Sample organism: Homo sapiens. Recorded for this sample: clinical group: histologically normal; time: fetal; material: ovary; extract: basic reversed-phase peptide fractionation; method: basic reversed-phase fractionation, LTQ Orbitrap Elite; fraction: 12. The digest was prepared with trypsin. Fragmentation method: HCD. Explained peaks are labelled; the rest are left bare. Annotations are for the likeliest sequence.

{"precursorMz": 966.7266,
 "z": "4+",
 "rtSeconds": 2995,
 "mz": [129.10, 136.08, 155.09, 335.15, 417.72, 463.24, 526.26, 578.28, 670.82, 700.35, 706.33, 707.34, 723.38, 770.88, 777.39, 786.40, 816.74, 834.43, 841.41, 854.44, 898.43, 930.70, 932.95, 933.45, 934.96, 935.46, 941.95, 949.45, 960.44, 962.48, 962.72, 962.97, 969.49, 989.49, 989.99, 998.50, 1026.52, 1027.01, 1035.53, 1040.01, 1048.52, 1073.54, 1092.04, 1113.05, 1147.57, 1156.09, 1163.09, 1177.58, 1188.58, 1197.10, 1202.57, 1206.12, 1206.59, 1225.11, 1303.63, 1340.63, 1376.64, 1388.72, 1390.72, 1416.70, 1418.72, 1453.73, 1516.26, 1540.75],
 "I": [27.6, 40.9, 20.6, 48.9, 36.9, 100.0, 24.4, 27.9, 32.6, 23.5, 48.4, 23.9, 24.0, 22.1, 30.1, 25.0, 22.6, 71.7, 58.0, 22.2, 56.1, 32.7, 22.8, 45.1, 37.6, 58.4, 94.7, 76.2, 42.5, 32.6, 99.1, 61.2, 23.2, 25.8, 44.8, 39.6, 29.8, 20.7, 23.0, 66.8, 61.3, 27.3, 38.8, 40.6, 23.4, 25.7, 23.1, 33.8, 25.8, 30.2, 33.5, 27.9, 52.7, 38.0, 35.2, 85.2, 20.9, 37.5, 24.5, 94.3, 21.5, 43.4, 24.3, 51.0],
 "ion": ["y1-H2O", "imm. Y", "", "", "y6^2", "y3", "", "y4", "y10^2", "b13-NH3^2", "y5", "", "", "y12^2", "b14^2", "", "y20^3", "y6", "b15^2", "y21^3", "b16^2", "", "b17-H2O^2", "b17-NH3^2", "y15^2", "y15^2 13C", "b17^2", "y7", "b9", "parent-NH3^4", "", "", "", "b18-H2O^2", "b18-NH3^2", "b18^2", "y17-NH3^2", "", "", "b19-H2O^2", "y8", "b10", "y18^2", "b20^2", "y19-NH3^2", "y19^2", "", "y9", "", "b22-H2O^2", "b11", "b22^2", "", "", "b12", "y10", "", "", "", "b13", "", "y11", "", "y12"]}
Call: ATTEDRNTALETLHQNSITQVSIYEVDKQDC(cam)RK [0.99]
Chemical formula: C160H263N49O60S; Bonds covered: 21 of 32; Source protein: Actin-related protein 2/3 complex subunit 1A (ARPC1A, Q92747); Position in protein: 310-342; Observed mass: 3862.877 Da